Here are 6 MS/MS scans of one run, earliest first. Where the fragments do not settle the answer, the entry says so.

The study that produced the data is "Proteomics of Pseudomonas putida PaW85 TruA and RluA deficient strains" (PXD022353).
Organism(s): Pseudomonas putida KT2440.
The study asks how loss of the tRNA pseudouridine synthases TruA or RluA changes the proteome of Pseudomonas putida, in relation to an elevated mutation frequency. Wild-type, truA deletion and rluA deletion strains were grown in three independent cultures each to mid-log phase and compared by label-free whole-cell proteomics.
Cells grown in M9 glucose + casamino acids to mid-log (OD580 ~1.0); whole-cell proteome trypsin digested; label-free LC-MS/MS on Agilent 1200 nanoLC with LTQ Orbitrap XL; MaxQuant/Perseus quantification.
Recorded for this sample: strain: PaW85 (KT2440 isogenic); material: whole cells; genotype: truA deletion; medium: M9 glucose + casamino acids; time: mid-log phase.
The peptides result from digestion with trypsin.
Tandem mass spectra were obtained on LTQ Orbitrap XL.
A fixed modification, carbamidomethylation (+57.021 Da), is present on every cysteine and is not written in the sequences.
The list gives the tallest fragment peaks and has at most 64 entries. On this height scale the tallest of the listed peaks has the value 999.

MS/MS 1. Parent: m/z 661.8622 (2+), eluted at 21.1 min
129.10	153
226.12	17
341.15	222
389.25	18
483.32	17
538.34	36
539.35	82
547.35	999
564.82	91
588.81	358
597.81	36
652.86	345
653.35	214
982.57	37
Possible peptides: no confident match

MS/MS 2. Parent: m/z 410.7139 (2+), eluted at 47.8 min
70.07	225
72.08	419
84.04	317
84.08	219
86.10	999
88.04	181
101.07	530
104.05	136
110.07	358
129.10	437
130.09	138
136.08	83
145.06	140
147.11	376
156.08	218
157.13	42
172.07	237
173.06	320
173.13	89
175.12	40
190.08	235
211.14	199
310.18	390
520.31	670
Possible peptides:
1. DGQPLYK - 80%
2. anything else - 20%
Peak labels:
147.11 → y1
310.18 → y2
520.31 → y4
173.06 → b2
129.10 → y1-H2O
130.09 → y1-NH3
88.04 → a1
145.06 → a2
211.14 → int PL
70.07 → immonium P
84.04 → immonium Q-NH3
84.08 → immonium K-NH3
86.10 → immonium L/I
101.07 → immonium Q
136.08 → immonium Y

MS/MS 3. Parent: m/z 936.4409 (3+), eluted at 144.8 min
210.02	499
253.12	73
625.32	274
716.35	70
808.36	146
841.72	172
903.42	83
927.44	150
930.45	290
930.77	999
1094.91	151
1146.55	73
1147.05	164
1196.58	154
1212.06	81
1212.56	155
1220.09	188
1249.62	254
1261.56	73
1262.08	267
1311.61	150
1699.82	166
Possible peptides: none found

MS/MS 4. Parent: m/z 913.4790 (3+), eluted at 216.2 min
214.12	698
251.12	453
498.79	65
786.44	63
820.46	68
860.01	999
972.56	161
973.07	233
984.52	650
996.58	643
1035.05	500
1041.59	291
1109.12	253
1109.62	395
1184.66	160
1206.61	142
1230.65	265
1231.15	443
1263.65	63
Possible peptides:
1. MFNESDAPQPPKVLSTPLEIAANLR - 90%
Mods: none
Molecular formula: C121H196N32O38S
Precursor error: +1.6 ppm
Species: Pseudomonas putida
Peak labels:
786.44 → y7
996.58 → y9
498.79 → y9^2+
1184.66 → y11
860.01 → y16^2+
972.56 → y18^2+
1109.12 → y21^2+
1230.65 → y23^2+
251.12 → a2
973.07 → y18^2+ 13C
1109.62 → y21^2+ 13C
1231.15 → y23^2+ 13C

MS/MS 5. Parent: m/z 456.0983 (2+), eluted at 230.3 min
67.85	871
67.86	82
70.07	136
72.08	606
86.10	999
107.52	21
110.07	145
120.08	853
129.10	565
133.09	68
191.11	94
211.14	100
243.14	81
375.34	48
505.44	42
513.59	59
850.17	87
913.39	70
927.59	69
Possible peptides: unassigned

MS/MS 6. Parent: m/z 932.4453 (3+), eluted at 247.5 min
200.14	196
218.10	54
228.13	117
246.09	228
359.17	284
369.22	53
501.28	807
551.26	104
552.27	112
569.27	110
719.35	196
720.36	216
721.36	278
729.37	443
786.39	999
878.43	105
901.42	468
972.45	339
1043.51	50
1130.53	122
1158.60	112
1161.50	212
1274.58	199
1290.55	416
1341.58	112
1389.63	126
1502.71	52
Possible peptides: no reliable match